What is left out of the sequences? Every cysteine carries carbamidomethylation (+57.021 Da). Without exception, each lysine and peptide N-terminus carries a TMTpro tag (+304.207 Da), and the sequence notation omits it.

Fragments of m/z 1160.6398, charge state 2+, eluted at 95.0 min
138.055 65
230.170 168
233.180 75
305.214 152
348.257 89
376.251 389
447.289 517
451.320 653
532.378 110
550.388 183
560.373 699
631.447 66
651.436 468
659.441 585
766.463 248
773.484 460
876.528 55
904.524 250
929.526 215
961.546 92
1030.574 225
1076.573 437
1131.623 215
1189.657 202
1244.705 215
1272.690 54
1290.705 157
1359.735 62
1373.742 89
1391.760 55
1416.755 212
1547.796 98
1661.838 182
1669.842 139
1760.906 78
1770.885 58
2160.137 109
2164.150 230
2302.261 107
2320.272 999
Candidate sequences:
1) AALVNMGDLTTYDTVK | confident
Explained intensity: 92% | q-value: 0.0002 | Source protein: Mitochondrial uncoupling protein 4 (Slc25a27, Q9EPH5) | Taxon: Rattus norvegicus | Neutral mass: 2319.265 Da | Residues the ladder does not order: none
Labelled peaks: 305.214 (intact tag), 348.257 (a1+), 376.251 (b1+), 447.289 (b2+), 451.320 (y1+), 532.378 (a3+), 550.388 (y2+), 560.373 (b3+), 631.447 (a4+), 651.436 (y3+), 659.441 (b4+), 766.463 (y4+), 773.484 (b5+), 876.528 (a6+), 904.524 (b6+), 929.526 (y5+), 961.546 (b7+), 1030.574 (y6+), 1076.573 (b8+), 1131.623 (y7+), 1189.657 (b9+), 1244.705 (y8+), 1272.690 (b10-H2O+), 1290.705 (b10+), 1359.735 (y9+), 1373.742 (b11-H2O+), 1391.760 (b11+), 1416.755 (y10+), 1547.796 (y11+), 1661.838 (y12+), 1669.842 (b13+), 1760.906 (y13+), 1770.885 (b14+), 2320.272 (p+)

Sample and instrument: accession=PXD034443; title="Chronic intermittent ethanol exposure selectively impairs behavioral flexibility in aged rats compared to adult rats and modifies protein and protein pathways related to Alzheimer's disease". Source species: Rattus norvegicus. The sample: material: hippocampus; time: young adult (8 weeks old at start); tmt mix: ethanol gavage and water gavage rats; fraction: 7. Proteins were subjected to digestion with trypsin. The measurements were made on Q Exactive HF.